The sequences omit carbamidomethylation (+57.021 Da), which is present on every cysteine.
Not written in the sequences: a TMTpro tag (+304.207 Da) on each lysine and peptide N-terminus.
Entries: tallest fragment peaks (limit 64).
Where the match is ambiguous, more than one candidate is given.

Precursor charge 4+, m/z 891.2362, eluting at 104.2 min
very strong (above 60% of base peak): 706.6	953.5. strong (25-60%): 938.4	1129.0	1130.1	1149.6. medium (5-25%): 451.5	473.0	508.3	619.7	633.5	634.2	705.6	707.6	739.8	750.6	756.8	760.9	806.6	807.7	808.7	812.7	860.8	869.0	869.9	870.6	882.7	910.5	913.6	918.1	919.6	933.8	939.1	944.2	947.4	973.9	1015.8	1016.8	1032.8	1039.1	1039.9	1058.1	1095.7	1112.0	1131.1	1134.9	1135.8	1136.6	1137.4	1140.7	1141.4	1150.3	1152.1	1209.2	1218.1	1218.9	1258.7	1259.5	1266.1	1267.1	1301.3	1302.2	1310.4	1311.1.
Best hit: NLNLNAALHPDEINIEILNDSHTPGTK (0.90)
Molecular formula: C143[13C]14H255N39[15N]4O50
Theoretical neutral mass: 3560.9084 Da
Explained intensity: 27%
From protein: Ubiquitin carboxyl-terminal hydrolase 16 (USP16, Q9Y5T5)
Residues the ladder does not order: N1-A7, P10-D11, E12-I13, N14-H22, P24-T26
Annotation: {"y1": 451.5, "y6^2+ or b6^2+": 473.0, "b9^2+": 633.5, "y4": 706.6, "y4 M+1": 707.6, "b11^2+": 739.8, "y5": 807.7, "b13^2+": 860.8, "b22^3+": 919.6, "b7": 1015.8, "b7 M+1": 1016.8, "b8-NH3": 1112.0, "b8": 1129.0, "y19^2+": 1218.1}

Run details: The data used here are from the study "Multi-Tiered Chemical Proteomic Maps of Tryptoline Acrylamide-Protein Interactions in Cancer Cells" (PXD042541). Derived from Homo sapiens. Sample details: strain: Ramos; material: cells. Proteolysis was carried out with trypsin. Fragmentation by CID. Fragment tolerance: 0.5 m/z.